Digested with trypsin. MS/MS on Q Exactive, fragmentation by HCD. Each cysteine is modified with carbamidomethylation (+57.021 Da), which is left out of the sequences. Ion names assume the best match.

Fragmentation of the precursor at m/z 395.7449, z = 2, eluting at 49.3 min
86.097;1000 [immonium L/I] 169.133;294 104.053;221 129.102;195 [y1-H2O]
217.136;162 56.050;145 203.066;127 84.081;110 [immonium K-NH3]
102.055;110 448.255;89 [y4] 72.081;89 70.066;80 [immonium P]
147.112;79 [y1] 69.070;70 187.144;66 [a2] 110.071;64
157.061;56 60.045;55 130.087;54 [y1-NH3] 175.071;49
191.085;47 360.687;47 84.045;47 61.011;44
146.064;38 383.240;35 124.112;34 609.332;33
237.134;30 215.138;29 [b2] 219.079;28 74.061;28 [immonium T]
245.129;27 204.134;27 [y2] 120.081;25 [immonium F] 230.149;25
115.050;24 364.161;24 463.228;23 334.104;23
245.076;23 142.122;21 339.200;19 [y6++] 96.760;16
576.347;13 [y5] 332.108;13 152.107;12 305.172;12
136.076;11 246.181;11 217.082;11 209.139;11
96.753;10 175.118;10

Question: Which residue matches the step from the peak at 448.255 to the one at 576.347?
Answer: Subtraction gives 128.092, which matches the residue mass of lysine (K) (128.095).

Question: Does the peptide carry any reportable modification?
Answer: None to report.

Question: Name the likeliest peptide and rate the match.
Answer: LTKPFGK [near certain, 98%]